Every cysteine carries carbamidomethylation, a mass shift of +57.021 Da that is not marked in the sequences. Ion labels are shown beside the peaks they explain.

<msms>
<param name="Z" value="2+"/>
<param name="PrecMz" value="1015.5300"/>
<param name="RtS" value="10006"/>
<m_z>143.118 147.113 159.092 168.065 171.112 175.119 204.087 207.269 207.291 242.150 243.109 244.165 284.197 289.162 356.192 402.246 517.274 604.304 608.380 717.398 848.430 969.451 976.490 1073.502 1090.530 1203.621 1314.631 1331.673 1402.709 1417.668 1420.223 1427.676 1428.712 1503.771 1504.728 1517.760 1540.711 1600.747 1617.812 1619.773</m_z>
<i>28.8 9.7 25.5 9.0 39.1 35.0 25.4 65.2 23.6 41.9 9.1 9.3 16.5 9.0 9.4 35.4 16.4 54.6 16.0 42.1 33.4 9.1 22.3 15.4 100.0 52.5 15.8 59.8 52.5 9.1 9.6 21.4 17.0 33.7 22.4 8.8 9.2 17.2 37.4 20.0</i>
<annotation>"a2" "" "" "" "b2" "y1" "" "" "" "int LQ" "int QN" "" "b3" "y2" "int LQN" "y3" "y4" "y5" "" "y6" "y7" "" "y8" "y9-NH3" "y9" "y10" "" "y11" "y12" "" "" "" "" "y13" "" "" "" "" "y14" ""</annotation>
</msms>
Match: AVLQNTAQINQMLSDLNR isolated at M+1
Match probability: 90%
Next best: nothing close
Theoretical neutral mass: 2028.0422 Da | Explained intensity: 68% | Bonds covered: 16 of 17 | From protein: MHC class II regulatory factor RFX1 (RFX1, P22670) | Position in protein: 763-780 | Precursor neutral mass: 2029.045 Da (M+1 peak)

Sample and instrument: Organism: Homo sapiens. Conditions of this sample: strain: OVISE; material: cultured cells; genotype: ARID1A mutant with tet-inducible wild-type ARID1A; treatment: doxycycline (ARID1A induction); dose: 1 µg/ml; time: 96 h; medium: RPMI 1640 with 10% fetal calf serum. Protein cleavage by trypsin. Spectra were acquired by HCD fragmentation.